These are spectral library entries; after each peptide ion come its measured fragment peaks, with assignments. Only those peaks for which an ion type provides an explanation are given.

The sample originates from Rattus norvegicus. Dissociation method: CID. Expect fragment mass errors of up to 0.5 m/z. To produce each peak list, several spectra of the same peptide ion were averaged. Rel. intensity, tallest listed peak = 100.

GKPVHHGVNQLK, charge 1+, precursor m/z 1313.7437
638.40 ; intensité 3 "b6-H2O"
656.50 ; intensité 12 "b6"
658.50 ; intensité 11 "y6"
659.50 ; intensité 2 "y6 iso1"
795.30 ; intensité 25 "y7"
796.40 ; intensité 7 "y7 iso1"
812.50 ; intensité 10 "b8"
813.60 ; intensité 4 "b8 iso1"
926.50 ; intensité 11 "b9"
927.50 ; intensité 5 "b9 iso1"
932.60 ; intensité 16 "y8"
933.60 ; intensité 6 "y8 iso1"
1054.60 ; intensité 18 "b10"
1055.60 ; intensité 7 "b10 iso1"
1128.50 ; intensité 44 "y10"
1129.70 ; intensité 19 "y10 iso1"
1167.70 ; intensité 52 "b11"
1168.70 ; intensité 30 "b11 iso1"
1295.80 ; intensité 95 "precursor-H2O"
1296.80 ; intensité 100 "precursor-NH3"
Confidence: secure